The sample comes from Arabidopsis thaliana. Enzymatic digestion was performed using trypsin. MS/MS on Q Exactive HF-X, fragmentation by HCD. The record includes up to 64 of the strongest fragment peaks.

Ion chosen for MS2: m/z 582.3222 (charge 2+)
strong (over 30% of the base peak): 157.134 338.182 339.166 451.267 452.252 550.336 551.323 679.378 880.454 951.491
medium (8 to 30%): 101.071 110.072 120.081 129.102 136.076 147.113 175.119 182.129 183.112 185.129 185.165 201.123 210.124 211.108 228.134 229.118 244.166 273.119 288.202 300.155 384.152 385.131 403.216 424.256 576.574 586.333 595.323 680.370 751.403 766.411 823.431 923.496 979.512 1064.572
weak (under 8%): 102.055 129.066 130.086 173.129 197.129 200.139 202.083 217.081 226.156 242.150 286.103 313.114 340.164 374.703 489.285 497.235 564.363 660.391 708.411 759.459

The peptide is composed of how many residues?
It has 11 residues.

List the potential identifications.
AIDLAESAFVK [0.90]

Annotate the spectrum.
157.13  a2
551.32  y5
300.16  b3
680.37  y6
129.10  y1-18
185.13  b2
120.08  imm F
147.11  y1
751.40  y7
979.51  y9
102.06  imm E
130.09  y1-17